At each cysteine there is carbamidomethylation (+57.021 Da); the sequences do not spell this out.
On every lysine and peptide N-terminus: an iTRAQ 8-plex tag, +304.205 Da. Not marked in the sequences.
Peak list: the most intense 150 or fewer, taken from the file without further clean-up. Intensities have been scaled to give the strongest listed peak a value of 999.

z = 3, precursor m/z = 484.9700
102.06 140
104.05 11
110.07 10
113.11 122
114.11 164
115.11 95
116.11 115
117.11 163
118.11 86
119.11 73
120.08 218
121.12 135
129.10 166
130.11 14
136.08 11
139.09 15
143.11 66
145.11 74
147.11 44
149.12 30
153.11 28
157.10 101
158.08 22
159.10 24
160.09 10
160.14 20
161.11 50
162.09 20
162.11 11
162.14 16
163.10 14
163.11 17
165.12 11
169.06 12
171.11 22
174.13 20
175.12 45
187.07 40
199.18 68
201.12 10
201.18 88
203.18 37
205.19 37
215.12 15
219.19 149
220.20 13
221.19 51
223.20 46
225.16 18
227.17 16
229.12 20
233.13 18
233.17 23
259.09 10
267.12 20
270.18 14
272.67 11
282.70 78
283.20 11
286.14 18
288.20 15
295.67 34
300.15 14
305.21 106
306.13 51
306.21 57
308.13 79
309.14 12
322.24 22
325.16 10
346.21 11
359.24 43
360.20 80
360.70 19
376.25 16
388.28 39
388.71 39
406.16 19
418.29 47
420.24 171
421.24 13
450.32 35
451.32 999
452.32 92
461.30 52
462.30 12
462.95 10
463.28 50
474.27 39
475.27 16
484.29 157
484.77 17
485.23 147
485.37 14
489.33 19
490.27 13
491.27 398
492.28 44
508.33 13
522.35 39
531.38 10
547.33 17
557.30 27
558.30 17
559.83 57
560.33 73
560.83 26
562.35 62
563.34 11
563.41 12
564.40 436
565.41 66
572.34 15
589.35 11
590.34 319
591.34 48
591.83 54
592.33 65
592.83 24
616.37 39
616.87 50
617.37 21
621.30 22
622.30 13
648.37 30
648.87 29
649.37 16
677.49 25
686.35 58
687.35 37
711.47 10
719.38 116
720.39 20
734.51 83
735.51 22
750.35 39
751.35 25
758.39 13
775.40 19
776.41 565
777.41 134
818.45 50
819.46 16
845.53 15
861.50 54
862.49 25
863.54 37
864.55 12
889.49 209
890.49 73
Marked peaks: reporter ion at 113.11, reporter ion at 114.11, reporter ion at 115.11, reporter ion at 116.11, reporter ion at 117.11, reporter ion at 118.11, reporter ion at 119.11, reporter ion at 121.12, AV internal at 171.11, Q(+0.98)G internal at 187.07, LI-CO internal at 199.18, LI internal at 227.17, VQ(+0.98) internal at 229.12, y2 2+ at 282.70, y2 2+ 13C at 283.20, AVQ(+0.98) internal at 300.15, intact tag at 305.21, y4-NH3 2+ at 359.24, b1 at 420.24, b1 13C at 421.24, y1 at 451.32, y1 13C at 452.32, a2 at 463.28, b2 at 491.27, b2 13C at 492.28, a3 at 562.35, y2 at 564.40, y2 13C at 565.41, b3 at 590.34, b3 13C at 591.34, y3 at 677.49, b4 at 719.38, b4 13C at 720.39, y4 at 734.51, y4 13C at 735.51, b5-H2O at 758.39, b5 at 776.41, b5 13C at 777.41, a6 at 861.50, a6 13C at 862.49, y5 at 863.54, y5 13C at 864.55, b6 at 889.49, b6 13C at 890.49
Top hit: DAVQ(+0.98)GLIK 0.99
Formula: C51[13C]14H113N15[15N]2O19 | Calculated mass: 1451.8809 Da | Precursor error: +5.0 ppm | Matched intensity: 59% | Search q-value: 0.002 | Protein match: Lipoprotein, type 6 (PHATRDRAFT_54971, B7G935) | Location: 246-253 | Organism: Phaeodactylum tricornutum | Residues the ladder does not order: none

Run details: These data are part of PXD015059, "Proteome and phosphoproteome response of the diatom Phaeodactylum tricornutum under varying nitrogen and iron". The sample was obtained from Phaeodactylum tricornutum. Sample conditions: material: cells. Enzyme used for proteolysis: trypsin. Recorded on LTQ Orbitrap Velos.